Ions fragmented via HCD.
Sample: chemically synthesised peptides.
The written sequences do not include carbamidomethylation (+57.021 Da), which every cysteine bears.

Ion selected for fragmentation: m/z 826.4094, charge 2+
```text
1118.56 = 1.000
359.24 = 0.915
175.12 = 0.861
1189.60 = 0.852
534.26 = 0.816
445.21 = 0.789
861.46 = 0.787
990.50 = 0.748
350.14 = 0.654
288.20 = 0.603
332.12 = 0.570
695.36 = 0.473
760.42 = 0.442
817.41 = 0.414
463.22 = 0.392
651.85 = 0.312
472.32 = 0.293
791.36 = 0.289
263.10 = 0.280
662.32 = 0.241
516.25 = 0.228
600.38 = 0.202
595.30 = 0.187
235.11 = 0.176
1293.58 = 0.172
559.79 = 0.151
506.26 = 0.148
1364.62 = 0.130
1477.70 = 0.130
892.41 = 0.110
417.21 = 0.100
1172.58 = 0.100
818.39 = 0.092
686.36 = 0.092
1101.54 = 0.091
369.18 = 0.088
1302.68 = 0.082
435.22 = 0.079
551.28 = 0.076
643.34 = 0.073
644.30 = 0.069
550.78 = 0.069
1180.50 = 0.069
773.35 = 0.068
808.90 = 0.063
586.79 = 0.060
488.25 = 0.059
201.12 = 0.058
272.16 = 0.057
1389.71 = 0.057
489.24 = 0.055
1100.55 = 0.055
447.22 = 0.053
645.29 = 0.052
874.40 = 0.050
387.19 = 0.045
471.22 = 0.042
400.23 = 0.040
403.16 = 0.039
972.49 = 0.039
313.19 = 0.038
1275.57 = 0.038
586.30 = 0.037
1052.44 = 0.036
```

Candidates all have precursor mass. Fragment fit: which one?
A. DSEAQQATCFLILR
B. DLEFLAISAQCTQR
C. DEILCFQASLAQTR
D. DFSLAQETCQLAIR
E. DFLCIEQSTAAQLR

Pick D, DFSLAQETCQLAIR.

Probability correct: 99%
Peak annotations:
175.12 → y1
201.12 → internal SL
235.11 → a2
263.10 → b2
272.16 → internal SLA
288.20 → y2
313.19 → internal LAQ
332.12 → b3-H2O
350.14 → b3
359.24 → y3
435.22 → a4
445.21 → b4-H2O
463.22 → b4
472.32 → y4
506.26 → a5
516.25 → b5-H2O
534.26 → b5
550.78 → y9-H2O++
551.28 → y9-H2O++ iso1
559.79 → y9++
586.30 → y10-H2O++
586.79 → y10-NH3++
595.30 → y10++
600.38 → y5
643.34 → y11-NH3++
644.30 → b6-H2O
645.29 → b6-NH3
651.85 → y11++
662.32 → b6
686.36 → y12-H2O++
695.36 → y12++
760.42 → y6
773.35 → b7-H2O
791.36 → b7
817.41 → precursor-H2O++
861.46 → y7
874.40 → b8-H2O
892.41 → b8
972.49 → y8-H2O
990.50 → y8
1052.44 → b9
1100.55 → y9-H2O
1101.54 → y9-NH3
1118.56 → y9
1172.58 → y10-NH3
1180.50 → b10
1189.60 → y10
1275.57 → b11-H2O
1293.58 → b11
1302.68 → y11
1364.62 → b12
1389.71 → y12
1477.70 → b13